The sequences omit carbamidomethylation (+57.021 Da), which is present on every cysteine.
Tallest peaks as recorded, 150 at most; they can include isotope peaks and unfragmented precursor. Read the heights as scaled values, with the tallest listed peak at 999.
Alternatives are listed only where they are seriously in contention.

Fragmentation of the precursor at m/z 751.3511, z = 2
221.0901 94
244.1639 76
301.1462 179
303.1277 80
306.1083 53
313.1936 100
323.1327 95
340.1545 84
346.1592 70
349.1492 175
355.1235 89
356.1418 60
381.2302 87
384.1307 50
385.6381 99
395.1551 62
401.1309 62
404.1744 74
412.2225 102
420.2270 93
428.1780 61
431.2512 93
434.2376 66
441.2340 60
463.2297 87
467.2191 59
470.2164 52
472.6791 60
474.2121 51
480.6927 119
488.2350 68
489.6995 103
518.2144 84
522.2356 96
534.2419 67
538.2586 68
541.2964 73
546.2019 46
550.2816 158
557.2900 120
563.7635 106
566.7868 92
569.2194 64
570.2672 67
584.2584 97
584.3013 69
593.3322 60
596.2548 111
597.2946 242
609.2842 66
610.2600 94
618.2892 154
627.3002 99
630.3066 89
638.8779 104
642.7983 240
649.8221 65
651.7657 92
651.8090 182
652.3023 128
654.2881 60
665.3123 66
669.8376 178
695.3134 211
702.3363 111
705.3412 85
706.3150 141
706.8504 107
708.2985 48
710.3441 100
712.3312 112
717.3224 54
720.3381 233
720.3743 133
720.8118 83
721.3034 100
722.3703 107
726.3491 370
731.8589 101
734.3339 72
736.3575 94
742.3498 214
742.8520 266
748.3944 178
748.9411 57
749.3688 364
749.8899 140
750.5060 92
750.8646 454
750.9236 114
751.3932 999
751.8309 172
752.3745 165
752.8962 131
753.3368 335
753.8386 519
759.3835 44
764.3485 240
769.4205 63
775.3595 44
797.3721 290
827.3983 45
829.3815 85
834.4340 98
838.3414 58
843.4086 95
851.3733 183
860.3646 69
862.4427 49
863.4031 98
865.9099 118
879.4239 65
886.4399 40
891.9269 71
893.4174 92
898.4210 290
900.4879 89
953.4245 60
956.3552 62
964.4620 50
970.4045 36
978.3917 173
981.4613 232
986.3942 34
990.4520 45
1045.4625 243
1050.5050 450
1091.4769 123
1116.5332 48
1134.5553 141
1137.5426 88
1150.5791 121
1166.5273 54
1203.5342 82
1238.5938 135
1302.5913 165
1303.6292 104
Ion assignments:
y5	597.2946
y6	726.3491
y7	797.3721
y8	898.4210
y9	1045.4625
y12	1302.5913
y12++	651.8090
b3	301.1462
y9-CH4SO	981.4613
y10-H2O++	563.7635
y11-CH4SO	1137.5426
y12-CH4SO	1238.5938
y12-H2O++	642.7983
b4-H2O	340.1545
p-H2O++	742.3498
p-NH3++	742.8520
Candidate peptides:
1. AQTGVM[Oxidation]TAETGTYR	99%
Elemental formula: C61H100N18O24S
Calculated mass: 1500.6879 Da
Precursor error: -0.1 ppm
Cleavages seen: 7 of 13
Neutral mass: 1500.688 Da
Stretches of unproven order: A1-Q2, G4-V5, T10-R14

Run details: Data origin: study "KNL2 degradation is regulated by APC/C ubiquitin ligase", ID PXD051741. Sample: Arabidopsis thaliana. Experimental condition: extract: IgG bead affinity purification, in-gel tryptic digest. The proteins underwent trypsin digestion. The peptides were measured on maXis.